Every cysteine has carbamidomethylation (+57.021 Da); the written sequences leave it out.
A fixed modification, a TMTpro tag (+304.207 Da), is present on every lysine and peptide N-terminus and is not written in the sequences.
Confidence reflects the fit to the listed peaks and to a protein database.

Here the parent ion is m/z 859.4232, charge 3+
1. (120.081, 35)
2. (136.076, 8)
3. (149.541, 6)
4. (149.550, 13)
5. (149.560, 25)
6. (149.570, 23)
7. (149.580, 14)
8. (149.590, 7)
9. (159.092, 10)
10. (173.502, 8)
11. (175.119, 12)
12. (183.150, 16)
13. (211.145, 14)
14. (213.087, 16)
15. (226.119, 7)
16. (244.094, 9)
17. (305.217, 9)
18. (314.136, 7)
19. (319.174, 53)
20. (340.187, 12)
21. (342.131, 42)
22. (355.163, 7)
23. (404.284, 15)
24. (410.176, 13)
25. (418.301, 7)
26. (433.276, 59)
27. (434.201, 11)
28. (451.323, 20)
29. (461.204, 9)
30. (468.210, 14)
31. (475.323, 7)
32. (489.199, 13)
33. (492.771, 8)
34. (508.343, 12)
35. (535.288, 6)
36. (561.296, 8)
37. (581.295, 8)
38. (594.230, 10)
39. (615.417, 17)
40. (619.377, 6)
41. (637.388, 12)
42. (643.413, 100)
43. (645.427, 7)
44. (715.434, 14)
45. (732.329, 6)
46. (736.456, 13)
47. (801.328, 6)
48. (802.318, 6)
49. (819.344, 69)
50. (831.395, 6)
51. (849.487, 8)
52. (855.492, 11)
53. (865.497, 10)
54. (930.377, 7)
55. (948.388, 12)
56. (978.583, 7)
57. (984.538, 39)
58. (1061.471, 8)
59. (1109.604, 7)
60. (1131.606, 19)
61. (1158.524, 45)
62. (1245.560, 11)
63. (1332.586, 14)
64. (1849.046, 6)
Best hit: QPLPDEFLSSPLEPGACN(+0.98)GSR (confidence 99%)
PTMs: deamidation on N18
Theoretical neutral mass: 2575.2549 Da
Cleavages seen: 15 of 20
Taxon: Mus musculus
Assigned peaks: [(120.081, "imm. F"), (175.119, "y1"), (183.150, "PL-CO internal"), (211.145, "PL internal"), (213.087, "PD internal"), (226.119, "PGA internal"), (305.217, "cleaved tag"), (319.174, "y3"), (340.187, "PLE internal"), (342.131, "PDE internal"), (355.163, "EPGA internal"), (410.176, "y8 2+"), (433.276, "b1"), (434.201, "y4"), (489.199, "PDEF internal"), (594.230, "y5"), (615.417, "a3"), (643.413, "b3"), (801.328, "y8-H2O"), (802.318, "y8-NH3"), (819.344, "y8"), (855.492, "b5"), (930.377, "y9-H2O"), (948.388, "y9"), (984.538, "b6"), (1061.471, "y10"), (1131.606, "b7"), (1158.524, "y11"), (1245.560, "y12"), (1332.586, "y13")]

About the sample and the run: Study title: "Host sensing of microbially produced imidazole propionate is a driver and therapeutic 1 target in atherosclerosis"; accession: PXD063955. The material is from Mus musculus. Protease: trypsin. Fragment spectra were generated by HCD and measured on Orbitrap Fusion.